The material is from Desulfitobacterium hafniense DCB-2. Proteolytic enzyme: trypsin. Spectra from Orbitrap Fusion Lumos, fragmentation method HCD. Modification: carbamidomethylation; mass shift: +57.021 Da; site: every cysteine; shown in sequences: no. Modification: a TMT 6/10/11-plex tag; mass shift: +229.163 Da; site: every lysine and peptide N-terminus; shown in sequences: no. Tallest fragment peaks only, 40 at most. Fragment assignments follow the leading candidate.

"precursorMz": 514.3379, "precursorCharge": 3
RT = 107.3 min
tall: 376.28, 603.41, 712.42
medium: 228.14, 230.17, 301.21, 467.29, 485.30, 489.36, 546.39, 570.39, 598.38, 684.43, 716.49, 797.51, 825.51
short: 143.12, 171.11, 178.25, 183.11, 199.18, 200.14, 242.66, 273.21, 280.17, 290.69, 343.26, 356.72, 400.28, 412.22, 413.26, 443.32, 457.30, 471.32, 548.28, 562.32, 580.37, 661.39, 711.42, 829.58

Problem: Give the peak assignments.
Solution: 376.28 [y1+ +K], 489.36 [y2+ +L], 546.39 [y3+ +G], 603.41 [y4+ +G], 716.49 [y5+ +L], 829.58 [y6+ +I], 301.21 [b1+ +A], 485.30 [b3+ +PS], 598.38 [b4+ +L], 712.42 [b5+ +N], 825.51 [b6+ +I], 467.29 [b3-H2O+], 580.37 [b4-H2O+], 273.21 [a1+], 457.30 [a3+], 570.39 [a4+], 684.43 [a5+], 797.51 [a6+], 143.12 [LG-CO internal], 171.11 [LG internal], 200.14 [LN-CO internal], 228.14 [LN internal], 412.22 [PSLN internal], 230.17 [tag ion]

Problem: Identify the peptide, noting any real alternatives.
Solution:
1. APSLNILGGLK, probability 0.99

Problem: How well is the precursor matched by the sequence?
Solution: The expected m/z is 514.3324, making the error +10.7 ppm.